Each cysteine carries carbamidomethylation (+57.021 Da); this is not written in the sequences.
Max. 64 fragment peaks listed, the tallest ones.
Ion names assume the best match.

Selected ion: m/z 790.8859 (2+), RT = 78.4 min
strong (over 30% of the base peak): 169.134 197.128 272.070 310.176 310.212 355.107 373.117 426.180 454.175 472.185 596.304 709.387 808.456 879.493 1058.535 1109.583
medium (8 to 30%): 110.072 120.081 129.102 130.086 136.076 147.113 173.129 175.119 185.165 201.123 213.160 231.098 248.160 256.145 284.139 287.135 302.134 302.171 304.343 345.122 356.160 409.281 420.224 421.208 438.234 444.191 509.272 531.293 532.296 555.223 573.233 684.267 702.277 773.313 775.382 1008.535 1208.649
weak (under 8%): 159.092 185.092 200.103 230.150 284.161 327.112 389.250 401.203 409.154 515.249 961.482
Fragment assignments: {"147.11": "y1 +K", "310.18": "y2 +Y", "438.23": "y3 +Q", "509.27": "y4 +A", "596.30": "y5 +S", "709.39": "y6 +L", "808.46": "y7 +V", "879.49": "y8 +A", "1008.54": "y9 +E", "1109.58": "y10 +T", "1208.65": "y11 +V", "272.07": "b2 +CQ(-17.03)", "373.12": "b3 +T", "472.19": "b4 +V", "573.23": "b5 +T", "702.28": "b6 +E", "773.31": "b7 +A", "129.10": "y1-H2O", "130.09": "y1-NH3", "420.22": "y3-H2O", "421.21": "y3-NH3", "355.11": "b3-H2O", "454.18": "b4-H2O", "555.22": "b5-H2O", "684.27": "b6-H2O", "345.12": "a3", "444.19": "a4", "173.13": "int. TV-CO", "185.17": "int. VL-CO", "200.10": "int. AQ", "201.12": "int. TV", "213.16": "int. VL", "231.10": "int. TE", "284.16": "int. TVT-H2O", "287.14": "int. SAQ", "302.13": "int. TEA", "302.17": "int. TVT", "401.20": "int. VTEA", "136.08": "Imm-Y"}
Candidates, best first:
#1 CQ(-17.03)TVTEAVLSAQYK (more likely than not, 75%)
Neutral mass: 1579.757 Da

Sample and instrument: Peptides were produced with trypsin as the protease. The instrument was Q Exactive.